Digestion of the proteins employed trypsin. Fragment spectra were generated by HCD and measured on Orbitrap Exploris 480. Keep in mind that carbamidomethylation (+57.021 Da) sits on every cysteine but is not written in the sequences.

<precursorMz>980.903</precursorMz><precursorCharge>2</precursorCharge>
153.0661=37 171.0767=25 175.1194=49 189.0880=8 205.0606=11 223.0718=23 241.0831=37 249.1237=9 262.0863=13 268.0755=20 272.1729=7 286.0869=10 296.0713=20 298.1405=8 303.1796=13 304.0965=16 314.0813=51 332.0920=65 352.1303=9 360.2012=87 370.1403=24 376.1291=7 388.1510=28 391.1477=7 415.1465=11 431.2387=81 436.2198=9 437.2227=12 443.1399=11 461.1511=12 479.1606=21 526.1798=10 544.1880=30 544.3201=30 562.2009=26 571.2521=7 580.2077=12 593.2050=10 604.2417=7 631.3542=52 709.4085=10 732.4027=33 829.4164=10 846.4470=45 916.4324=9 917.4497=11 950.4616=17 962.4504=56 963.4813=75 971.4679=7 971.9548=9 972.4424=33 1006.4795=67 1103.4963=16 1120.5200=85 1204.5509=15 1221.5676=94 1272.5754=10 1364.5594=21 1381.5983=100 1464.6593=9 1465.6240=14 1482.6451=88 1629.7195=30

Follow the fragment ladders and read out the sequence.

From precursor m/z 980.903 and charge 2+, the neutral mass comes to 1959.791 Da.

y ions read from the C-terminal end; the starting point is water plus a proton (19.018):
y1 175.1194: +156.1016 = R
y2 303.1796: +128.0602 = Q
y3 360.2012: +57.0216 = G
y4 431.2387: +71.0375 = A
y5 544.3201: +113.0814 = L/I
y6 631.3542: +87.0341 = S
y7 732.4027: +101.0485 = T
y8 846.4470: +114.0443 = N
y9 1006.4795: +160.0325 = C(+57.02)
y10 1120.5200: +114.0405 = N
y11 1221.5676: +101.0476 = T
y12 1381.5983: +160.0307 = C(+57.02)
y13 1482.6451: +101.0468 = T
y14 1629.7195: +147.0744 = F
Taking the last y ion from MH+ leaves 331.08 = a stretch that the mass alone does not identify

b fragments, read from the N-terminus, starting with one proton (1.007):
b? 332.0920: +331.0847 = a stretch that the mass alone does not identify
b? 479.1606: +147.0686 = F
b? 580.2077: +101.0471 = T

That gives [331.0847 Da]FTCTNCNTSLAGQR; these steps do not settle the rest. I and L are not distinguished.

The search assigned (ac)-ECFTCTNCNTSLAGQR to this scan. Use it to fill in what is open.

331.0847: (ac)-EC(cam), 331.084 by calculation
Whole peptide: calculated 1959.787 Da, measured 1959.791.

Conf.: very likely, 85%
Peak identities:
m/z 1381.5983: y12
m/z 1221.5676: y11
m/z 1482.6451: y13
m/z 360.2012: y3
m/z 1120.5200: y10
m/z 431.2387: y4
m/z 1006.4795: y9
m/z 332.0920: b2
m/z 631.3542: y6
m/z 314.0813: b2-H2O
m/z 175.1194: y1
m/z 846.4470: y8
m/z 732.4027: y7
m/z 544.3201: y5
m/z 1629.7195: y14
m/z 562.2009: b4-H2O
m/z 171.0767: internal TS-H2O
m/z 479.1606: b3
m/z 1103.4963: y10-NH3
m/z 304.0965: a2
m/z 1204.5509: y11-NH3
m/z 1465.6240: y13-NH3
m/z 262.0863: internal TC
m/z 303.1796: y2
m/z 580.2077: b4
m/z 461.1511: b3-H2O
m/z 829.4164: y8-NH3
m/z 249.1237: internal FT
m/z 189.0880: internal TS
m/z 376.1291: internal CTN